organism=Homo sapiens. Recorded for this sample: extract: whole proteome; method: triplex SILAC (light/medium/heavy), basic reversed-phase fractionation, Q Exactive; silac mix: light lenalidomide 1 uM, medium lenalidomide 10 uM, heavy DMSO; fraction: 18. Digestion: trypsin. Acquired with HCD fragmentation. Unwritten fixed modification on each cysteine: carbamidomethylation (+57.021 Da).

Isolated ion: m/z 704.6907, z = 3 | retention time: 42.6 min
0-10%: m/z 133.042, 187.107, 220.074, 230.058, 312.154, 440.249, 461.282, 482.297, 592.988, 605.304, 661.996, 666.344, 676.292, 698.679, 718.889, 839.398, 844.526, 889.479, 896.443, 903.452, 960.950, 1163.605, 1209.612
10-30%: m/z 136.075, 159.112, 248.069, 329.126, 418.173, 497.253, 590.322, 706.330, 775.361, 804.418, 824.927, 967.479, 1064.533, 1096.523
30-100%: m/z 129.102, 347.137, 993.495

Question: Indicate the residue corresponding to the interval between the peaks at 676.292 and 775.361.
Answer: Taking the difference yields 99.069, in agreement with valine (V), residue mass 99.068.

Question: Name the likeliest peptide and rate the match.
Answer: DGYKPDVKIEYVDETGRK (prob. 0.99)

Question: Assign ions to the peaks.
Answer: y1-18 129.102, imm(Y) 136.075, internal PDV 312.154, internal KPDV 440.249, y4 461.282, y5 590.322, y15(3+) 592.988, y10(2+) 605.304, y17(3+) 666.344, b6 676.292, parent-18(3+) 698.679, y12(2+) 718.889, b7 775.361, y7 804.418, y14(2+) 824.927, b8 903.452, y8 967.479, y9 1096.523, y10 1209.612